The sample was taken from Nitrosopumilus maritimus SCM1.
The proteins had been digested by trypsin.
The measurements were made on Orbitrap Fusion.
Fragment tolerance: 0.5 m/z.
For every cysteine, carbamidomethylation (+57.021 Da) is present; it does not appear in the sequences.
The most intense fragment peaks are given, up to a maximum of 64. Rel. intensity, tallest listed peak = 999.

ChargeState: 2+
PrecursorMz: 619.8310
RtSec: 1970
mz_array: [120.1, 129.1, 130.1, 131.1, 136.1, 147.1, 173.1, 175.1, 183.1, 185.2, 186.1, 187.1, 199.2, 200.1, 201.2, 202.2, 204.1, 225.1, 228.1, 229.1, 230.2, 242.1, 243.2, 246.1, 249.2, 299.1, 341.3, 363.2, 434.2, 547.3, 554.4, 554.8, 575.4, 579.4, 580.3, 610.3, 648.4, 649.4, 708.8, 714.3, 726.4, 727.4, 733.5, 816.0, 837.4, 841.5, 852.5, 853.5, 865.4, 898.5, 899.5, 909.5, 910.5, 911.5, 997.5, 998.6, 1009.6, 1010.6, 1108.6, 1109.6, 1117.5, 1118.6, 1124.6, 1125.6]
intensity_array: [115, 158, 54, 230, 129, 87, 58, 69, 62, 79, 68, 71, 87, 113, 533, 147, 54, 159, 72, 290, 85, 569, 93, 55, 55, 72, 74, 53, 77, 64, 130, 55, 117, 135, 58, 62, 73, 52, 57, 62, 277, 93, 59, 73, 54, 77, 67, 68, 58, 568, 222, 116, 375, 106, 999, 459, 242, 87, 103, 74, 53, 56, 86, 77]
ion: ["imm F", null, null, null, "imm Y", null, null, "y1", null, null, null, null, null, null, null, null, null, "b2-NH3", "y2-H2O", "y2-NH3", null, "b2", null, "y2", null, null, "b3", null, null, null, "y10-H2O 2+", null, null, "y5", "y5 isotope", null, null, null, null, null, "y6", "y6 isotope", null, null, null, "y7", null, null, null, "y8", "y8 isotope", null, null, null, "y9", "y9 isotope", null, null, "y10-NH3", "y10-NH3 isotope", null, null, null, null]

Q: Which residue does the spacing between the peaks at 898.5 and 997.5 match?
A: For a gap of 99.0, the match is valine (V), with residue mass 99.1.

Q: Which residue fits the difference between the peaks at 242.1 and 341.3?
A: Subtraction gives 99.2, which matches the residue mass of valine (V) (99.1).

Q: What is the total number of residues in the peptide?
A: Length: 11 residues.

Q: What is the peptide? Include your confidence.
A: IQVGDFGLYAR
ID confidence: 99%

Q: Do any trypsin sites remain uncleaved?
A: No missed sites.

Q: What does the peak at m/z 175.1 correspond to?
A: The signal at m/z 175.1 is annotated y1: the last residue (R), charge 1+.

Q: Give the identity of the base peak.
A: m/z 997.5 is labelled y9, which refers to the last 9 residues (VGDFGLYAR), charge 1+.

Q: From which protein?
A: Glyoxalase/bleomycin resistance protein/dioxygenase (Nmar_1463, A9A3U7), residues 99 to 109.